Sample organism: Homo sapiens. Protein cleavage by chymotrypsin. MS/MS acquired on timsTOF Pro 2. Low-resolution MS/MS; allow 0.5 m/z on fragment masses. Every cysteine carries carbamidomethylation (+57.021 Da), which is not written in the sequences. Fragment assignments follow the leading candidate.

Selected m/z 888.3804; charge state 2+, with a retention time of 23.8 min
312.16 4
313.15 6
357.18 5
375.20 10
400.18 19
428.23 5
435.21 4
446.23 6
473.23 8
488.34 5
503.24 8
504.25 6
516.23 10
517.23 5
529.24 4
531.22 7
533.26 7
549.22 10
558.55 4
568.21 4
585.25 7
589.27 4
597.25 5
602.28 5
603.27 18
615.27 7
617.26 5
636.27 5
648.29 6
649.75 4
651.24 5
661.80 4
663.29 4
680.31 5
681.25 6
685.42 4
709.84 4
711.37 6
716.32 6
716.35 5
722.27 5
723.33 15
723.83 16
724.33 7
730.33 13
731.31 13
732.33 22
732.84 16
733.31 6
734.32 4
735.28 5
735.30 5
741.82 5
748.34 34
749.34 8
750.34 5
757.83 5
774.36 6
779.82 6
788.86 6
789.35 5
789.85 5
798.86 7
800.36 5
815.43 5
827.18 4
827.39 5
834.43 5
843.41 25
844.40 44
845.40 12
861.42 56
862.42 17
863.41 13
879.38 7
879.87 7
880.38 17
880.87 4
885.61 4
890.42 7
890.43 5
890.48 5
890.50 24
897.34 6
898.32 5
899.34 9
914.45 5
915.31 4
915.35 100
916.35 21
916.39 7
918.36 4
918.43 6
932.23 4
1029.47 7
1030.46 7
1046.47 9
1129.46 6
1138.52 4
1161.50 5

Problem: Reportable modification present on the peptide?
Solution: No modifications to list.

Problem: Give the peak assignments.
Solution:
y2 313.15
y3 400.18
y5 615.27
y8 915.35
y10 1129.46
b3 375.20
b4 446.23
b5 533.26
b7 748.34
b8 861.42
b9 918.43
b10 1046.47
b11 1161.50
y5-H2O 597.25
y8-H2O 897.34
b3-H2O 357.18
b4-H2O 428.23
b5-NH3 516.23
b8-H2O 843.41
b8-NH3 844.40
b10-NH3 1029.47
b7-H2O or y6 730.33
b7 13C 749.34
b8-NH3 13C 845.40
b8 13C 862.42
y8 13C 916.35

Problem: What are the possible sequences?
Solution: ICTASNTIGQDSQSMY [almost certain]

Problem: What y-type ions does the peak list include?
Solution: y2, y3, y5, y8 and y10.

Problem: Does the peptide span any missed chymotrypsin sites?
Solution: Missed sites: 0.

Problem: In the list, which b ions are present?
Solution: b3, b4, b5, b7, b8, b9, b10 and b11.

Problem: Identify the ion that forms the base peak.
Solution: m/z 915.35 is y8: the last 8 residues (GQDSQSMY), charge 1+.